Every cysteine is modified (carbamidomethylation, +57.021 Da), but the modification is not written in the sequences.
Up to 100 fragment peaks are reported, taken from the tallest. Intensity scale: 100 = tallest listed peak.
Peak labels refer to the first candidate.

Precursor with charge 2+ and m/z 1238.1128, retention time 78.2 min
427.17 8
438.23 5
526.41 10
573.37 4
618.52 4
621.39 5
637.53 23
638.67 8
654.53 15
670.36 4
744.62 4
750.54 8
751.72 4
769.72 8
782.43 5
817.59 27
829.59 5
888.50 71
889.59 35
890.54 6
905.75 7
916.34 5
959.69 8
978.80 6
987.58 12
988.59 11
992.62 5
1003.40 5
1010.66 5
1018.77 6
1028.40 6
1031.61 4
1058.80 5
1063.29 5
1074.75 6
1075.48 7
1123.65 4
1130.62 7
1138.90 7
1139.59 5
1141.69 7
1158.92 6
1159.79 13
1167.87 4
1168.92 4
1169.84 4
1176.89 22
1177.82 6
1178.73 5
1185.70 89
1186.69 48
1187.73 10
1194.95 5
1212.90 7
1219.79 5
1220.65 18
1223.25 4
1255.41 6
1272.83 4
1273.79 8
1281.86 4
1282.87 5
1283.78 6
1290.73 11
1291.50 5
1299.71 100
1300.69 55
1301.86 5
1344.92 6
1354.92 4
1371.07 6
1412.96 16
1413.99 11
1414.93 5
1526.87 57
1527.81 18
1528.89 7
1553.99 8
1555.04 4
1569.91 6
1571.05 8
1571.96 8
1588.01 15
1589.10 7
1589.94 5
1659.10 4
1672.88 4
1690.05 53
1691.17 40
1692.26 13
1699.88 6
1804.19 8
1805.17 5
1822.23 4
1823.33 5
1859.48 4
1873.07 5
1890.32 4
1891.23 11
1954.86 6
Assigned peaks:
427.17: y3
526.41: y4
637.53: y5-NH3
638.67: y5-NH3 iso1
654.53: y5
769.72: b8-NH3
817.59: y6
888.50: y7
889.59: y7 iso1
987.58: y8
1138.90: y20++
1159.79: b11-NH3
1167.87: y10-H2O
1168.92: y10-H2O iso1
1176.89: b11
1177.82: b11 iso1
1185.70: y10
1186.69: y10 iso1
1272.83: b12-H2O
1273.79: b12-NH3
1281.86: y11-H2O
1290.73: b12
1299.71: y11
1300.69: y11 iso1
1412.96: y12
1413.99: y12 iso1
1526.87: y13
1527.81: y13 iso1
1569.91: b15-H2O
1571.05: b15-NH3
1571.96: b15-NH3 iso1
1588.01: b15
1589.10: b15 iso1
1659.10: b16
1672.88: y14-NH3
1690.05: y14
1691.17: y14 iso1
1822.23: b17
1823.33: b17 iso1
1873.07: y16-NH3
Assignment: AQESGLSIYNINPTVAYQVHDR (confidence 99%)
Modifications: none
Precursor error: -3.2 ppm
Explained intensity: 70%

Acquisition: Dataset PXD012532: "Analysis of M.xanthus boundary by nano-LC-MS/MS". The specimen is from Myxococcus xanthus DK 1622. Experimental condition: strain: DK1622; material: colony cells from interaction zone; medium: CTT agar (1.5%); pairing: wild type with wild type (non-boundary); genotype: wild type. Proteins were subjected to digestion with trypsin. The fragmentation method was CID, and the measurements were made on LTQ Orbitrap Velos. Fragments were measured at unit resolution, so match them within 0.5 m/z.